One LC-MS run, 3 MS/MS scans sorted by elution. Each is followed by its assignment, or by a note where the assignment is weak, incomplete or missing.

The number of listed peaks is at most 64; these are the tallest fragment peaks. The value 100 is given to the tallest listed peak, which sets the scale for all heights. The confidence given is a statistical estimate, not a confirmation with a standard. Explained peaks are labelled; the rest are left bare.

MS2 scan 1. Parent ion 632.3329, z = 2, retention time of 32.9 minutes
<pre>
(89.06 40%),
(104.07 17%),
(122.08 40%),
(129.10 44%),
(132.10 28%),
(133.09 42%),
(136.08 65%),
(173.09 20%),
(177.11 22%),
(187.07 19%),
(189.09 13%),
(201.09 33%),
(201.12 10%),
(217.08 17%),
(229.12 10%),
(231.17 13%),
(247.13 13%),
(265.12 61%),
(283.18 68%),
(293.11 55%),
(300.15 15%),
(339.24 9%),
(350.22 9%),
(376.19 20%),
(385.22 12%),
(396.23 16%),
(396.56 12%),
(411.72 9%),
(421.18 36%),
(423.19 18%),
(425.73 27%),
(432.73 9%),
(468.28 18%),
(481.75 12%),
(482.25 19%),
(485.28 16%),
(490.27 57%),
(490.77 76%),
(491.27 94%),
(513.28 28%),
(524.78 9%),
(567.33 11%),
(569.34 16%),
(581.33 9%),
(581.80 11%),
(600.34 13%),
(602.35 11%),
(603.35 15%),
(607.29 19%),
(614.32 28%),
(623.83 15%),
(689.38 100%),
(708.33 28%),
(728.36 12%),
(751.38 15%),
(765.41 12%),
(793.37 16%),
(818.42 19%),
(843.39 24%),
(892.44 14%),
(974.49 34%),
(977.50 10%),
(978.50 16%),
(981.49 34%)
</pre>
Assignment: unassigned

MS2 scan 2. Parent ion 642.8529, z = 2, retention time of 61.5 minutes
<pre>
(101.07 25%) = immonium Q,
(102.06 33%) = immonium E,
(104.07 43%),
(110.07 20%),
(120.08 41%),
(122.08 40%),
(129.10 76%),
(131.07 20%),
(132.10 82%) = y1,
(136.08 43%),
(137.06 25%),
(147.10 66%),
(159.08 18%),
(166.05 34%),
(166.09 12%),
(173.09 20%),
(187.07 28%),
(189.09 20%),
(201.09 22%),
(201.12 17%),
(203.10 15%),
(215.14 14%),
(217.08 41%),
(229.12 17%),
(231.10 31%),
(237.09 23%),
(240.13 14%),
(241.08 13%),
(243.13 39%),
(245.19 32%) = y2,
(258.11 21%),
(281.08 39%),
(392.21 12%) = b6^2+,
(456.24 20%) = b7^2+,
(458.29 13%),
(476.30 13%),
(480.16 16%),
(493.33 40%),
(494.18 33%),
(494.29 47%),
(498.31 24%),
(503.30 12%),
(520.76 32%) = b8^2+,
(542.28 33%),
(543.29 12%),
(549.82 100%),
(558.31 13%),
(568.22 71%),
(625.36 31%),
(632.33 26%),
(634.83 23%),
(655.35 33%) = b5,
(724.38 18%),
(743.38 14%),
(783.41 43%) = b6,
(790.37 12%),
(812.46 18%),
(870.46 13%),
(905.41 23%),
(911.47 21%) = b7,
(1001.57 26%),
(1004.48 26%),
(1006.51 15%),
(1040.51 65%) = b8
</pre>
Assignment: REQQLQQELL 0.90

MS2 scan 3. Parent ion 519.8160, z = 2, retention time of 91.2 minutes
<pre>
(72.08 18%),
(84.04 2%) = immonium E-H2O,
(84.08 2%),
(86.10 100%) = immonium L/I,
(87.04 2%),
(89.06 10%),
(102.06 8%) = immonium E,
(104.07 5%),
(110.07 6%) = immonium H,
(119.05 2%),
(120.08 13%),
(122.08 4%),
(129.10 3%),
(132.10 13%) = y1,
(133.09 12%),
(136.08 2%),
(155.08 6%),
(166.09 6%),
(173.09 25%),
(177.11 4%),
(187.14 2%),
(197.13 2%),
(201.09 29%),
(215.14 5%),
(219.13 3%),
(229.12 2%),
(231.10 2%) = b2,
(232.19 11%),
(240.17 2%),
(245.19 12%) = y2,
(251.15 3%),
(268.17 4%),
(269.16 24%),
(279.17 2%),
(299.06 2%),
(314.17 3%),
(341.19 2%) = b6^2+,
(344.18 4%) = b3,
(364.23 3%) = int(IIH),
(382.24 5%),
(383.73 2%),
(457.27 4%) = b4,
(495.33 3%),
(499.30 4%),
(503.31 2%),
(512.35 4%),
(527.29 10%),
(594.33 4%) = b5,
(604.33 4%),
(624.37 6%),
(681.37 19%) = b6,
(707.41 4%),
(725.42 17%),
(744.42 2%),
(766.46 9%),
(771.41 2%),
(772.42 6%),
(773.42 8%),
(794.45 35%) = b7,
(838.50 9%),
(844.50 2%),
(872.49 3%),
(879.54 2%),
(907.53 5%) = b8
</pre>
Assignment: TEIIHSILL 0.80; or ITEIIHSIL 0.05

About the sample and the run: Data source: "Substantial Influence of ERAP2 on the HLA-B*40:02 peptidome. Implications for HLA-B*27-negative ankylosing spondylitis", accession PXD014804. Sample: Homo sapiens. HLA class I peptides immunopurified from 1x10^9 cells with W6/32 antibody, eluted with 1% TFA, 5 kDa filtered; Reprosil C18-Aqua capillary column, 180 min 7-40% acetonitrile gradient, Q Exactive Plus data-dependent MS/MS. Experimental condition: strain: HMy2.C1R transfected with HLA-B*40:02; material: B lymphoblastoid cells; extract: HLA class I-bound peptides (W6/32 immunoaffinity, acid elution). The peptides were analyzed without enzymatic digestion. The peptide ions were fragmented by HCD.